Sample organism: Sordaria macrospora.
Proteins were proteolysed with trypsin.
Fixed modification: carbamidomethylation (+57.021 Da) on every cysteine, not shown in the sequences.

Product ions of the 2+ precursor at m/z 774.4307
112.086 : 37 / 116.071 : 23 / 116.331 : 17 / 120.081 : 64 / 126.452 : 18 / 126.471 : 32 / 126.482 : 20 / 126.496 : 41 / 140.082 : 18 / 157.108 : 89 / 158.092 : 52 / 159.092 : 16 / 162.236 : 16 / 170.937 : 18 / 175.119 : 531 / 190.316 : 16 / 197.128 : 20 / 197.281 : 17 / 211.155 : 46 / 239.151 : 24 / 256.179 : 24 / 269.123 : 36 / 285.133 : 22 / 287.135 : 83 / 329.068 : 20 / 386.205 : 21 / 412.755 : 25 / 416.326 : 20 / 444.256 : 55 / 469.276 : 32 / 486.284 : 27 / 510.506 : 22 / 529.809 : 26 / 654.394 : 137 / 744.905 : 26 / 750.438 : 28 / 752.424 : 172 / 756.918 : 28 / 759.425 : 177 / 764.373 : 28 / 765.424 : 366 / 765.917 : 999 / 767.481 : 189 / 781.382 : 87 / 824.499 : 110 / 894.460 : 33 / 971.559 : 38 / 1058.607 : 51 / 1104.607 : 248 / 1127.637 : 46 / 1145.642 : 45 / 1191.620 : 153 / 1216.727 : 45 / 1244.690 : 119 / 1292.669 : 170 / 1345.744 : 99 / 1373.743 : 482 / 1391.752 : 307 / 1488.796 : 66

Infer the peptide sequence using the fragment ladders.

A neutral mass of 1546.847 Da follows from the precursor at m/z 774.4307 with charge 2+.

We read the y series from the C-terminus, starting from water plus a proton (19.018):
y1 175.119: +156.101 = R
y? 781.382: +606.263 = residues not identified by this step
y? 894.460: +113.078 = L/I
y? 1104.607: +210.147 = maybe L/I + P; order not shown
y? 1191.620: +87.013 = S
y? 1292.669: +101.049 = T
y? 1391.752: +99.083 = V
Step from the last y ion to MH+: 156.10 = R

b series, N-terminal residue first, counted from a proton (1.007):
b2 256.179: +255.172 = maybe R + V; order not shown
b4 444.256: +188.077 = maybe G + M, or S + T; order not shown
b6 654.394: +210.138 = maybe L/I + P; order not shown
b7 767.481: +113.087 = L/I
b8 824.499: +57.018 = G
b9 971.559: +147.060 = F
b10 1058.607: +87.048 = S
b11 1145.642: +87.035 = S
b13 1373.743: +228.101 = maybe D + L/I, or E + V, or M + P, or N + N; order not shown
Subtract the last b ion from the whole peptide (MH+, less water): 156.10 = R

Result: RVTS<210.138>LGFSS<228.101>R, incomplete where a mass is shown. Leu and Ile weigh the same, so both are written L.

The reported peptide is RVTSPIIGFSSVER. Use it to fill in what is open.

- PI: calculated 210.137, observed 210.138
- VE: calculated 228.111, observed 228.101
Total: 1546.847 Da calculated, 1546.847 Da from the precursor.

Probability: 0.99
Fragment matches:
- 112.086: immonium R-NH3
- 120.081: immonium F
- 157.108: y1-H2O+
- 158.092: y1-NH3+
- 175.119: y1+
- 239.151: b2-NH3+
- 256.179: b2+
- 287.135: y2-NH3+
- 386.205: y3-NH3+
- 412.755: b8++
- 444.256: b4+
- 486.284: b9++
- 529.809: b10++
- 654.394: b6+
- 750.438: b7-NH3+
- 765.424: precursor-H2O++
- 765.917: precursor-NH3++
- 767.481: b7+
- 781.382: y7+
- 824.499: b8+
- 894.460: y8+
- 971.559: b9+
- 1058.607: b10+
- 1104.607: y10+
- 1127.637: b11-H2O+
- 1145.642: b11+
- 1191.620: y11+
- 1244.690: b12+
- 1292.669: y12+
- 1345.744: a13+
- 1373.743: b13+
- 1391.752: y13+